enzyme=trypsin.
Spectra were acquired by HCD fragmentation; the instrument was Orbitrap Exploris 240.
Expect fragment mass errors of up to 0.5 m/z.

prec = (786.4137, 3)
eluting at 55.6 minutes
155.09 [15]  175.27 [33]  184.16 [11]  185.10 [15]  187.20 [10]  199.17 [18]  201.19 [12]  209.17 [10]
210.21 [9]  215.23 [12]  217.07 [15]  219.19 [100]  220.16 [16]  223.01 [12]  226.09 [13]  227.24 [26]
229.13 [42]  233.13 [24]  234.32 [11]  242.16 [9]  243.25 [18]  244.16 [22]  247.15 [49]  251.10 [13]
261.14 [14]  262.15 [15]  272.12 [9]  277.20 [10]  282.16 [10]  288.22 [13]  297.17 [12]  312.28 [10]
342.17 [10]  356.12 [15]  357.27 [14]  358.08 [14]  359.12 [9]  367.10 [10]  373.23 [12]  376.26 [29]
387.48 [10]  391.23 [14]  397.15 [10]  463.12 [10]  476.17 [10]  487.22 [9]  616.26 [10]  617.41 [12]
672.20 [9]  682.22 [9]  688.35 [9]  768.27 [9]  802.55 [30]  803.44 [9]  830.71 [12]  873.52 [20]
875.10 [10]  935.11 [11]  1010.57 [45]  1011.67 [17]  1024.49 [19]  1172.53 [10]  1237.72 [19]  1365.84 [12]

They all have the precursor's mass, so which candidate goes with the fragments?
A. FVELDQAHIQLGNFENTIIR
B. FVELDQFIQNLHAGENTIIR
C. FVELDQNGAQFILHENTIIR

B - FVELDQFIQNLHAGENTIIR.

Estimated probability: 0.99
Annotation: 219.19 -> a2 | 247.15 -> b2 | 1010.57 -> y9 | 229.13 -> b2-H2O | 175.27 -> y1 | 802.55 -> y7 | 376.26 -> b3 | 873.52 -> y8 | 1237.72 -> y11 | 1011.67 -> y9 M+1 | 288.22 -> y2 | 373.23 -> y6^2 | 1365.84 -> y12 | 201.19 -> y3^2 | 935.11 -> y16^2 | 803.44 -> y7 M+1